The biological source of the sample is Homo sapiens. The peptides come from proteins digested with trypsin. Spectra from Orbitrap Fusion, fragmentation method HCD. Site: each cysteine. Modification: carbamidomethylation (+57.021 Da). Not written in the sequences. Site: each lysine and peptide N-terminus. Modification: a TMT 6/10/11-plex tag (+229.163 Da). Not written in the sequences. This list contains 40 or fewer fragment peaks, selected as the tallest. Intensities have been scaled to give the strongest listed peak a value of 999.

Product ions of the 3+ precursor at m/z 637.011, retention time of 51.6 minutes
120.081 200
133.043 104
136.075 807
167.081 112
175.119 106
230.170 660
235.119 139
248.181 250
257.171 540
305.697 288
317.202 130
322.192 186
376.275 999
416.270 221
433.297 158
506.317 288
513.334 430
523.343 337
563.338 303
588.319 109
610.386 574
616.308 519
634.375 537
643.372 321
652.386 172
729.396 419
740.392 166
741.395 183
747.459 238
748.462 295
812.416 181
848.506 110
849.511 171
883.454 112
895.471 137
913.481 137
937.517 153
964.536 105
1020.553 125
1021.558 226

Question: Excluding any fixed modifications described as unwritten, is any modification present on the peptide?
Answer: No modification to report.

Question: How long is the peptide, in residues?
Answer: 12 residues long.

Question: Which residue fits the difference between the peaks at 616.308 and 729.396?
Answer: The observed gap, 113.088, agrees with the residue mass of leucine or isoleucine (L/I), 113.084.

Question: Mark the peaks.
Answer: 376.275 is y1 +K, 523.343 is y2 +F, 652.386 is y3 +E, 812.416 is y4 +C, 883.454 is y5 +A, 616.308 is b3 +EQE, 729.396 is b4 +I, 913.481 is b6 +PS, 506.317 is y2-NH3, 634.375 is y3-H2O, 895.471 is b6-H2O, 588.319 is a3, 120.081 is immonium F, 133.043 is immonium C(cam), 230.170 is tag ion

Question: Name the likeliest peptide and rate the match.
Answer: EQEIPSLACEFK [almost certain]

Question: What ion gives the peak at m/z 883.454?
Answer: The annotation at m/z 883.454 is y5, which stands for the last 5 residues (ACEFK), charge 1+.